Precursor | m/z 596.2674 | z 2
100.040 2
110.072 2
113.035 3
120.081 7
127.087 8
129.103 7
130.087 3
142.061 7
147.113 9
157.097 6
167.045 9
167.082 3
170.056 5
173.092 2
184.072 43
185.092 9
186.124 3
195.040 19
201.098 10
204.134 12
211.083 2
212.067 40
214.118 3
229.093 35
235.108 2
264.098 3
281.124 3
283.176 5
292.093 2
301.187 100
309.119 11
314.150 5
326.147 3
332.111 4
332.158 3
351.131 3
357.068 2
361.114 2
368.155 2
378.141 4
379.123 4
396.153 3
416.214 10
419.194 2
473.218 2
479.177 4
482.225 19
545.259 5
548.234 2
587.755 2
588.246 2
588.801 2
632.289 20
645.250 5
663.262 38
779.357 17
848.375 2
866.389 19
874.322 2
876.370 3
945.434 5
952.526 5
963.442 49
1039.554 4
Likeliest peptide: NNPSFSEDPGK (prob. 99%)
Mods: none
Molecular formula: C50H74N14O20
Calculated mass: 1190.5204 Da
Matched intensity: 76%
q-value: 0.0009
Observed mass: 1190.520 Da
Fragment assignments:
100.040 2 ?
110.072 2 ?
113.035 3 ?
120.081 7 imm F
127.087 8 ?
129.103 7 y1-H2O
130.087 3 y1-NH3
142.061 7 ?
147.113 9 y1
157.097 6 PS-CO internal
167.045 9 ?
167.082 3 PS-H2O internal
170.056 5 ?
173.092 2 ?
184.072 43 ?
185.092 9 PS internal
186.124 3 y2-H2O
195.040 19 ?
201.098 10 a2
204.134 12 y2
211.083 2 b2-H2O
212.067 40 b2-NH3
214.118 3 ?
229.093 35 b2
235.108 2 SF internal
264.098 3 ?
281.124 3 ?
283.176 5 y3-H2O
292.093 2 ?
301.187 100 y3
309.119 11 b3-NH3
314.150 5 PSF-H2O internal
326.147 3 b3
332.111 4 SED internal
332.158 3 PSF internal
351.131 3 ?
357.068 2 ?
361.114 2 ?
368.155 2 ?
378.141 4 ?
379.123 4 ?
396.153 3 b4-NH3
416.214 10 y4
419.194 2 PSFS internal
473.218 2 y9-H2O^2
479.177 4 FSED internal
482.225 19 y9^2
545.259 5 y5
548.234 2 PSFSE internal
587.755 2 prec-NH3^2
588.246 2 ?
588.801 2 ?
632.289 20 y6
645.250 5 ?
663.262 38 PSFSED internal
779.357 17 y7
848.375 2 y8-H2O
866.389 19 y8
874.322 2 b8-NH3
876.370 3 ?
945.434 5 y9-H2O
952.526 5 ?
963.442 49 y9
1039.554 4 ?

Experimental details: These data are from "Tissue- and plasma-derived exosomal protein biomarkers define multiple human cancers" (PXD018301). Organisms in this study: Homo sapiens and Mus musculus. Digestion: trypsin. These are HCD spectra.